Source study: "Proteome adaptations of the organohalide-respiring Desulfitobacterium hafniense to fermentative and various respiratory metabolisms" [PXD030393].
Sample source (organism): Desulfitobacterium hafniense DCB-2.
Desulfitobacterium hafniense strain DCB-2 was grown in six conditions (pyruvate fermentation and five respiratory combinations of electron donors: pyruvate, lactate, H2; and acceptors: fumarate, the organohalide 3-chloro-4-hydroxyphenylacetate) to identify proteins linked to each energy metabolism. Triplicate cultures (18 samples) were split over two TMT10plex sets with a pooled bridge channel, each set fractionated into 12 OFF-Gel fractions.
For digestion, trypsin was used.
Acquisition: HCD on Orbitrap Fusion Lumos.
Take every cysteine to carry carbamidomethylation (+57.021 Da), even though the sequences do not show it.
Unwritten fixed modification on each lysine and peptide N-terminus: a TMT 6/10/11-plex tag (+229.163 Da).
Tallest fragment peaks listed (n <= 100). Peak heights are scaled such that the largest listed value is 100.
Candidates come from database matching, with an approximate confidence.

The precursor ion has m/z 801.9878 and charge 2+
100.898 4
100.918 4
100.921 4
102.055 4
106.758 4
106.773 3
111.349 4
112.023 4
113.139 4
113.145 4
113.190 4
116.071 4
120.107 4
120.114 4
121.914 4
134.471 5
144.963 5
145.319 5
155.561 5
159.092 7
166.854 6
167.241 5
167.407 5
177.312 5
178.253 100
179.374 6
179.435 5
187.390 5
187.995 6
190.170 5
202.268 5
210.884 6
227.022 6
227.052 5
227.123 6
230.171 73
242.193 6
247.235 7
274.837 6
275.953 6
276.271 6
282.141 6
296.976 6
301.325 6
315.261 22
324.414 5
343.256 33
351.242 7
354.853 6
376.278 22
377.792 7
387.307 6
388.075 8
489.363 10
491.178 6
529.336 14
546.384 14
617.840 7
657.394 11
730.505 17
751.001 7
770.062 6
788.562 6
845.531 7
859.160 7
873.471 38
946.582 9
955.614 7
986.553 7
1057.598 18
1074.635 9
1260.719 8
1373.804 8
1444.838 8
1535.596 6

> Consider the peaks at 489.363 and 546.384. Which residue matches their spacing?
Here the gap is 57.021, a match for glycine (G) with its residue mass of 57.021.

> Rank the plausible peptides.
LWQTDLAGLK
Confidence: 99%
Next best: n/a

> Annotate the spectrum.
230.171: cleaved tag, 873.471: b5, 343.256: b1, 315.261: a1, 376.278: y1, 1057.598: b7, 730.505: y5, 546.384: y3, 529.336: b2, 657.394: b3, 489.363: y2, 946.582: y7, 1074.635: y8, 1260.719: y9, 845.531: y6, 986.553: b6, 159.092: immonium W